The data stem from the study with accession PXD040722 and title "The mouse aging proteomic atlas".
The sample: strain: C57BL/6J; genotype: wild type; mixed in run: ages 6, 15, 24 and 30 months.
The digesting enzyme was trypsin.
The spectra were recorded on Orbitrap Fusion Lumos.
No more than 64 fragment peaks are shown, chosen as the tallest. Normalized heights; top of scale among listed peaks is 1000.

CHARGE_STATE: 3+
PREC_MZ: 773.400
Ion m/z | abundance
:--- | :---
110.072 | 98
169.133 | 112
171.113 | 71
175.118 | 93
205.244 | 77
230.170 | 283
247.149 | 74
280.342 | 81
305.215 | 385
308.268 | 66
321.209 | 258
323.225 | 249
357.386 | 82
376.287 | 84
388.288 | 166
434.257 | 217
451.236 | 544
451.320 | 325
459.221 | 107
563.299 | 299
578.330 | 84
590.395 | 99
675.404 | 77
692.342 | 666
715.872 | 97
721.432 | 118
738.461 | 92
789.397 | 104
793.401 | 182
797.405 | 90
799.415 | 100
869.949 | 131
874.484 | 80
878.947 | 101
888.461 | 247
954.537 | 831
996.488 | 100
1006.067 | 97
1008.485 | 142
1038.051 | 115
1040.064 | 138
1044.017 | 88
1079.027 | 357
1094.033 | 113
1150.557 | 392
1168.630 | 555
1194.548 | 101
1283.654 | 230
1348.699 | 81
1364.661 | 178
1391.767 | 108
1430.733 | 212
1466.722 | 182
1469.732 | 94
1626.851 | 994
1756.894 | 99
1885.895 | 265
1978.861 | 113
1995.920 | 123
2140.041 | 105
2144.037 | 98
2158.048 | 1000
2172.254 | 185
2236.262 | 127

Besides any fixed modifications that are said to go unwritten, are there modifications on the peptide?
Yes, it is modified: a TMTpro tag on the N-terminus and a TMTpro tag on K14.

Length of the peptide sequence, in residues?
Residue count: 14.

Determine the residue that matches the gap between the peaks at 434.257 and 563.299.
The separation is 129.042, consistent with glutamate (E) at residue mass 129.043.

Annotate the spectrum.
- 451.320: y1 +K[+304.2071]
- 738.461: y3 +MR
- 954.537: y5 +SE
- 1168.630: y7 +VD
- 1283.654: y8 +D
- 1430.733: y9 +F
- 715.872: y9++
- 1626.851: y11 +PV
- 434.257: b1 +[+304.2071]-E
- 563.299: b2 +E
- 692.342: b3 +E
- 789.397: b4 +P
- 888.461: b5 +V
- 1150.557: b7 +FD
- 1364.661: b9 +VD
- 590.395: y2-NH3
- 721.432: y3-NH3
- 459.221: PVFD internal
- 305.215: tag ion

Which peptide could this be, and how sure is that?
[+304.2071]-EEEPVFDVDSEMRK[+304.2071]
Confidence: confident, 99%
Other possibilities: n/a

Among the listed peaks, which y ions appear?
y1, y3, y5, y7, y8, y9 and y11.

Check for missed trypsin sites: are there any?
No cut occurred after R13, so the count is 1.